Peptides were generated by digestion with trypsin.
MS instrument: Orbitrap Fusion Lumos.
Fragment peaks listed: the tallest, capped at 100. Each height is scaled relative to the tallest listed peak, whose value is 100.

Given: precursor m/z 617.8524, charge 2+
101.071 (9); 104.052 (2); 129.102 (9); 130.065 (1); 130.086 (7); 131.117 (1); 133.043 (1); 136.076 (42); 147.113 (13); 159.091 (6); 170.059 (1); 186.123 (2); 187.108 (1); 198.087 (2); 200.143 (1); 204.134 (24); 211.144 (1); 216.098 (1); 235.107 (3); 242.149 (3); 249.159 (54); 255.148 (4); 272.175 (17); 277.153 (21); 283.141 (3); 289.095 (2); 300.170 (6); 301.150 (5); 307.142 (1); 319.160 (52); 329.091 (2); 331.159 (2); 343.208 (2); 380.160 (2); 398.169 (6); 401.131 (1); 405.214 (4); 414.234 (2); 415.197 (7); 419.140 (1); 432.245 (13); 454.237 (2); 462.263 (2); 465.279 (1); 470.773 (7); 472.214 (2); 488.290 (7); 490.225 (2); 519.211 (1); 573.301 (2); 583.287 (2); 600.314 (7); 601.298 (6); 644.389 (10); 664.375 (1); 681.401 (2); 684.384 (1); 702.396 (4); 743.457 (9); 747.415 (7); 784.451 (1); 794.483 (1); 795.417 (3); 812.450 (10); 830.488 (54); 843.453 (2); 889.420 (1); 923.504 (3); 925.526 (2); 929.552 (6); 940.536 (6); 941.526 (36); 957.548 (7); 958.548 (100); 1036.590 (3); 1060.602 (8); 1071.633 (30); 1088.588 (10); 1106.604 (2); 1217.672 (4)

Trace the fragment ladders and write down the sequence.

The precursor ion (m/z 617.8524, charge 2+) has a neutral mass of 1233.690 Da.

Reading the y ions from the C-terminus, with water plus a proton (19.018) as the start:
y1 147.113: +128.095 = K
y? 488.290: +341.177 = a gap (residues unknown)
y? 644.389: +156.099 = R
y? 743.457: +99.068 = V
y? 830.488: +87.031 = S
y? 958.548: +128.060 = Q
y? 1071.633: +113.085 = L/I
From the last y ion to the intact peptide (MH+): 163.06 = Y

b ladder, read from the N-terminal end, beginning with a proton (1.007):
b2 277.153: +276.146 = a gap consistent with L/I + Y
b3 405.214: +128.061 = Q
b? 747.415: +342.201 = a gap (residues unknown)
b? 957.548: +210.133 = a gap consistent with L/I + P
b? 1088.588: +131.040 = M
Whole peptide (MH+, less water) minus the last b ion: 128.10 = K

So far the sequence reads YLQSVR<gap 210.133>MK, with masses in place of the unread parts. L = Leu or Ile.

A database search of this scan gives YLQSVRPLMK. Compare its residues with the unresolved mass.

Gap 210.133 -> PL (210.137)
Total: 1233.690 Da calculated, 1233.690 Da from the precursor.

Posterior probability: 0.99
Labelled peaks: 147.113: y(1), 488.290: y(4), 644.389: y(5), 743.457: y(6), 830.488: y(7), 958.548: y(8), 1071.633: y(9), 277.153: b(2), 405.214: b(3), 747.415: b(6), 957.548: b(8), 1088.588: b(9), 129.102: y(1)-H2O, 130.086: y(1)-NH3, 941.526: y(8)-NH3, 573.301: b(5)-H2O, 249.159: a(2), 929.552: a(8), 187.108: int SV, 198.087: int QS-H2O, 211.144: int PL, 216.098: int QS, 242.149: int LQ, 343.208: int SVR, 101.071: imm. Q, 104.052: imm. M, 136.076: imm. Y